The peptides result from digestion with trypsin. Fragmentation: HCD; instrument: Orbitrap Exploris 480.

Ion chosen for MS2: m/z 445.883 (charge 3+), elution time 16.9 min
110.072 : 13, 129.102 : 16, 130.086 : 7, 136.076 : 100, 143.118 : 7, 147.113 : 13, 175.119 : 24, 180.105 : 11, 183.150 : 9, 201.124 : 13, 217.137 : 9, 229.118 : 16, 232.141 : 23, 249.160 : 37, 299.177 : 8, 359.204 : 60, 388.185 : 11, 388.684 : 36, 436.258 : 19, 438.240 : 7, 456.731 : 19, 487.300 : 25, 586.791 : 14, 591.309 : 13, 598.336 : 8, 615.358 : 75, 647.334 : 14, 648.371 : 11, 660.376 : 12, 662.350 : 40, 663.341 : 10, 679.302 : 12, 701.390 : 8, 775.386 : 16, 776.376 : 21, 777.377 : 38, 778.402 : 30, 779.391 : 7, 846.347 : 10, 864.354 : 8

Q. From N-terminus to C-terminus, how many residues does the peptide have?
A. 11 residues long.

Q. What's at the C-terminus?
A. Arginine (R)

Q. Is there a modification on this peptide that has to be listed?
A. No, nothing to report.

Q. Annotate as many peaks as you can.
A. y1+ (175.119), y3+ (359.204), y3++ (180.105), y8++ (456.731), y10++ (586.791), b7+ (864.354), b7-H2O+ (846.347), H immonium (110.072), Y immonium (136.076)

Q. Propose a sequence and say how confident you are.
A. YPYHDSTIPSR
Confidence in the match: 99%

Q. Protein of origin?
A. Isoform 2 of Phospholipid phosphatase 1 (Plpp1, Q61469-2), residues 48 to 58.

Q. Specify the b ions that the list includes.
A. b7.

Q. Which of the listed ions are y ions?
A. y1, y3, y8 and y10.

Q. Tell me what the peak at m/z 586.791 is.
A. The peak at m/z 586.791 is assigned to y10++, which represents the last 10 residues (PYHDSTIPSR), charge 2+.